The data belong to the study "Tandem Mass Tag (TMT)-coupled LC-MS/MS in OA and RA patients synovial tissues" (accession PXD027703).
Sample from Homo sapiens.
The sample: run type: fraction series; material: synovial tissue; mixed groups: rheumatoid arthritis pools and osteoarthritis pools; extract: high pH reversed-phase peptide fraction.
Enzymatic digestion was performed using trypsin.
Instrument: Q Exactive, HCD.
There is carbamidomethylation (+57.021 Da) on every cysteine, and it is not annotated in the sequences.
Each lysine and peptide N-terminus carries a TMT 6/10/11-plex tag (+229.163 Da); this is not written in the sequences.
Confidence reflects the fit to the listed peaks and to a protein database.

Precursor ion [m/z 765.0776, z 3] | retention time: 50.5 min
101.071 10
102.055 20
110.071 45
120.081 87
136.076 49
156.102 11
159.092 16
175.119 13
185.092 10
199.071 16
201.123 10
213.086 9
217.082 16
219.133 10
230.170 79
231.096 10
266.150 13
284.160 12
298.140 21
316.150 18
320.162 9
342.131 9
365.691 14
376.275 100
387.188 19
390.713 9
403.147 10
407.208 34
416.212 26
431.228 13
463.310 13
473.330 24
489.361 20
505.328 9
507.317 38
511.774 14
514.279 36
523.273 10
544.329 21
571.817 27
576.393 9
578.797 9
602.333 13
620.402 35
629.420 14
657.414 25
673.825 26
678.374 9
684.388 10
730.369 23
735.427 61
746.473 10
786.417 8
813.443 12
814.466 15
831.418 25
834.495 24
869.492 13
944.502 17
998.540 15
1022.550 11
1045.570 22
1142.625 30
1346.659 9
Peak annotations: imm E at 102.055, imm H at 110.071, imm F at 120.081, internal-SE-H2O at 199.071, internal-ET-H2O at 213.086, internal-SE at 217.082, cleaved tag at 230.170, internal-ET at 231.096, b4++ at 365.691, y1 at 376.275, internal-TEGD at 403.147, b5-H2O++ at 407.208, b5++ at 416.212, y2 at 507.317, b7-H2O++ at 514.279, b7++ at 523.273, b8-H2O++ at 578.797, y3 at 620.402, b10++ at 673.825, b4 at 730.369, y4 at 735.427, b5 at 831.418, y5 at 834.495, b6 at 944.502, b10 at 1346.659
Best hit: FHSETLTEGDLVDLMK (confidence 99%)
Calculated monoisotopic mass: 2292.2077 Da
Precursor mass error: +1.4 ppm
Explained intensity: 57%
Cleavages seen: 10 of 15
Protein match: Carbonyl reductase [NADPH] 3 (CBR3, O75828)
Protein positions: 158-173
Protein's organism: Homo sapiens
Neutral mass: 2292.211 Da
Stretches of unproven order: F1-E4, E8-D10